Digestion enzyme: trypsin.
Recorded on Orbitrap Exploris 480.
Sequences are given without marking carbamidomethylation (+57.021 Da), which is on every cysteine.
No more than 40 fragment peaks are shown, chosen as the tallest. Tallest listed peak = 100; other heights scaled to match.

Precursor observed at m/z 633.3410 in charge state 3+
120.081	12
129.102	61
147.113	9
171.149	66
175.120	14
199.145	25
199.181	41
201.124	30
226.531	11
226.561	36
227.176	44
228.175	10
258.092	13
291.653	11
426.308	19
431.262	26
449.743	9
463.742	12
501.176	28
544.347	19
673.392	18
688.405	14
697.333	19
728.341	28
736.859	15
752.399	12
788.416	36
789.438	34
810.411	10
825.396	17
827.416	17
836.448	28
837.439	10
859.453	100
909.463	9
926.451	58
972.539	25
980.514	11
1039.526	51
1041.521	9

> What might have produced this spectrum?
VVKVPCNEIADELGNLK (very high)

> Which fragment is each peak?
{"859.453": "y8", "171.149": "a2", "129.102": "y1-H2O", "788.416": "y7", "501.176": "int. PCNE", "728.341": "y13-NH3++", "431.262": "y4", "972.539": "y9", "199.145": "b2", "544.347": "y5", "426.308": "b4", "673.392": "y6", "736.859": "y13++", "463.742": "b8++", "147.113": "y1"}

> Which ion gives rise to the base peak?
At m/z 859.453: y8, corresponding to the last 8 residues (ADELGNLK), charge 1+.